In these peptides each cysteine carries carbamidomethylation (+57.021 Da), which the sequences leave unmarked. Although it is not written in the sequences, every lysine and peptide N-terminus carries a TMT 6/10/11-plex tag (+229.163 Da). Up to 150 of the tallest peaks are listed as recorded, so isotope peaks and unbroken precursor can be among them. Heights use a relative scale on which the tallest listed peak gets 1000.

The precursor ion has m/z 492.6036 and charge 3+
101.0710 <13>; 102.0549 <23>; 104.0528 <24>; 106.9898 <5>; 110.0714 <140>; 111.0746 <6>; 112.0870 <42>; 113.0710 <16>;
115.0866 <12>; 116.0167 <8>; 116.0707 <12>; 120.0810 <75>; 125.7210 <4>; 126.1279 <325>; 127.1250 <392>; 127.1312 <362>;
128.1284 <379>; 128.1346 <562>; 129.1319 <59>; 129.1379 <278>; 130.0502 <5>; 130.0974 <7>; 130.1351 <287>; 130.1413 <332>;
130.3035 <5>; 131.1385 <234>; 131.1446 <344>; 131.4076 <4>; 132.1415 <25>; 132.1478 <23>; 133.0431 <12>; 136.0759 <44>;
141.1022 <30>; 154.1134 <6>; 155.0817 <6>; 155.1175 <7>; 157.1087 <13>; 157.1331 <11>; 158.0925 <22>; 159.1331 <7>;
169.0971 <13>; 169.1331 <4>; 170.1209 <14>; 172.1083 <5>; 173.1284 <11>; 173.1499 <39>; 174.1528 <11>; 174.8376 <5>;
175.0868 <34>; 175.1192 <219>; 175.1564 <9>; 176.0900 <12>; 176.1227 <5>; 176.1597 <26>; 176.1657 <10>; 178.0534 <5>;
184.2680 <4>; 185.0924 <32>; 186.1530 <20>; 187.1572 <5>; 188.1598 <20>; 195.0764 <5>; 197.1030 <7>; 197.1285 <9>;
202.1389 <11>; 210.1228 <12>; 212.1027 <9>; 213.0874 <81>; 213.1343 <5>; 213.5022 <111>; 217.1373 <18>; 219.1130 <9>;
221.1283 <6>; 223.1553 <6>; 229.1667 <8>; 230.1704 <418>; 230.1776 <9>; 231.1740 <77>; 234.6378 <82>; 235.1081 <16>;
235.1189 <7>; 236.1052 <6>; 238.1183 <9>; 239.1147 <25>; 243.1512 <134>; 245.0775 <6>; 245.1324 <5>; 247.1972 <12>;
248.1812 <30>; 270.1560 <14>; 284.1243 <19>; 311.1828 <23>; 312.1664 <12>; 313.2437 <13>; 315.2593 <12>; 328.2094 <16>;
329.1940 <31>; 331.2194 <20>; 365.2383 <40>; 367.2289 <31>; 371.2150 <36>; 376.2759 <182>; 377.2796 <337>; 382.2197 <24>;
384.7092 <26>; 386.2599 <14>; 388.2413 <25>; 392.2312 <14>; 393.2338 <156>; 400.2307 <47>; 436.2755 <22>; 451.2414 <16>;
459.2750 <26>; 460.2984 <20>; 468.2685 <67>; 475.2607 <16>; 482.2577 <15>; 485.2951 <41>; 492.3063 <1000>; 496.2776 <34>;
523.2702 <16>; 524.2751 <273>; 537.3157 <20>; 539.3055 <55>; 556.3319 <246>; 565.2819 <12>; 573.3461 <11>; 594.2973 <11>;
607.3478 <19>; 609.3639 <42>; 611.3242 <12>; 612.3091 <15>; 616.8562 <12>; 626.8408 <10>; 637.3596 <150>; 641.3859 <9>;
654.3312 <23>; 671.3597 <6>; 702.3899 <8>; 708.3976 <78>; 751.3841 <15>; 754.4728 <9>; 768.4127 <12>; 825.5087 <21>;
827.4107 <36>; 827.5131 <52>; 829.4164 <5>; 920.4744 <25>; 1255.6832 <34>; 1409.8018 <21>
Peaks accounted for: 175.1192 is y1, 331.2194 is y2, 388.2413 is y3, 485.2951 is y4, 243.1512 is y4++, 556.3319 is y5, 671.3597 is y6, 768.4127 is y7, 384.7092 is y7++, 393.2338 is b1, 524.2751 is b2, 637.3596 is b3, 708.3976 is b4, 920.4744 is b6, 157.1087 is y1-H2O, 158.0925 is y1-NH3, 371.2150 is y3-NH3, 468.2685 is y4-NH3, 234.6378 is y4-NH3++, 539.3055 is y5-NH3, 270.1560 is y5-NH3++, 654.3312 is y6-NH3, 751.3841 is y7-NH3, 365.2383 is a1, 496.2776 is a2, 609.3639 is a3, 141.1022 is internal AP-CO, 155.0817 is internal PG, 169.0971 is internal AP, 185.0924 is internal PD-CO, 213.0874 is internal PD, 217.1373 is internal ML-CO, 245.1324 is internal ML, 284.1243 is internal APD, 311.1828 is internal PGR, 382.2197 is internal APGR, 594.2973 is internal PDAPGR, 104.0528 is M immonium, 112.0870 is R-NH3 immonium, 136.0759 is Y immonium, 230.1704 is whole tag, 126.1279 is reporter, 127.1250 is reporter, 127.1312 is reporter, 128.1284 is reporter, 128.1346 is reporter, 129.1319 is reporter, 129.1379 is reporter, 130.1351 is reporter, 130.1413 is reporter, 131.1385 is reporter, 131.1446 is reporter, 132.1415 is reporter 13C, 132.1478 is reporter 13C, 176.1227 is y1 13C, 231.1740 is whole tag 13C
Possible sequences:
1. YMLAPDAPGRR (99%)
Modified residues: only the fixed ones
Formula: C62[13C]4H107N18[15N]O17S
Mass error: -1.9 ppm
Observed mass: 1474.789 Da

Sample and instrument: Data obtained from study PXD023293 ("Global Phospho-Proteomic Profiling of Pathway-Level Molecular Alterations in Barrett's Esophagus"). This one is from Homo sapiens. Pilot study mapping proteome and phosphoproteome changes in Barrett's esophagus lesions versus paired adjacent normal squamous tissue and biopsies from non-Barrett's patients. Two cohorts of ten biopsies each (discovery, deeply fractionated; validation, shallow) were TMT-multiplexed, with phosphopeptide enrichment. The sample: material: esophageal biopsy; multiplexed: Barrett's esophagus, paired adjacent normal and non-Barrett's control biopsies. Protease: trypsin. Data were collected on Q Exactive HF-X. Charge deconvolution was applied to those fragments whose charge was readable.